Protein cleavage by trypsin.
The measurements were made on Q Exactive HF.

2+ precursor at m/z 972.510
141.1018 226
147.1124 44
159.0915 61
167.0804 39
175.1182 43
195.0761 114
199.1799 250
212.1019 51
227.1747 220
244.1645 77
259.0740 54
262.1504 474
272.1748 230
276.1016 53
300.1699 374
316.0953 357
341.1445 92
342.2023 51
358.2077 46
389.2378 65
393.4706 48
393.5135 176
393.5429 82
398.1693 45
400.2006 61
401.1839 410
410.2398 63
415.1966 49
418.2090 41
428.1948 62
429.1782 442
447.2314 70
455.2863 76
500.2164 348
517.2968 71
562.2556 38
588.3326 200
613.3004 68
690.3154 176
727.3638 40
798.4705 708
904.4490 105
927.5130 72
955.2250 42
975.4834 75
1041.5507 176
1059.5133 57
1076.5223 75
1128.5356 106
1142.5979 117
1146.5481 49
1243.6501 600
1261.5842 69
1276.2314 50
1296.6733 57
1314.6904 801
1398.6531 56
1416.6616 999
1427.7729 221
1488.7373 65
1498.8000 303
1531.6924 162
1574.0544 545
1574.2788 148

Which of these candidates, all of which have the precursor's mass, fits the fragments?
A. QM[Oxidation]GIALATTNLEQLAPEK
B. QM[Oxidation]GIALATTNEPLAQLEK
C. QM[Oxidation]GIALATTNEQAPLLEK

QM[Oxidation]GIALATTNEPLAQLEK, candidate B.

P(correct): 0.99
Assigned peaks: 147.1124 y1, 212.1019 b2-CH4SO, 259.0740 b2-NH3, 276.1016 b2, 316.0953 b3-NH3, 341.1445 int(NEP), 389.2378 y3, 410.2398 int(PLAQ), 428.1948 b4-H2O, 429.1782 b4-NH3, 500.2164 b5-NH3, 517.2968 y4, 588.3326 y5, 613.3004 b6-NH3, 798.4705 y7, 927.5130 y8, 1041.5507 y9, 1128.5356 b11-H2O, 1142.5979 y10, 1146.5481 b11, 1243.6501 y11, 1296.6733 y12-H2O, 1314.6904 y12, 1427.7729 y13, 1498.8000 y14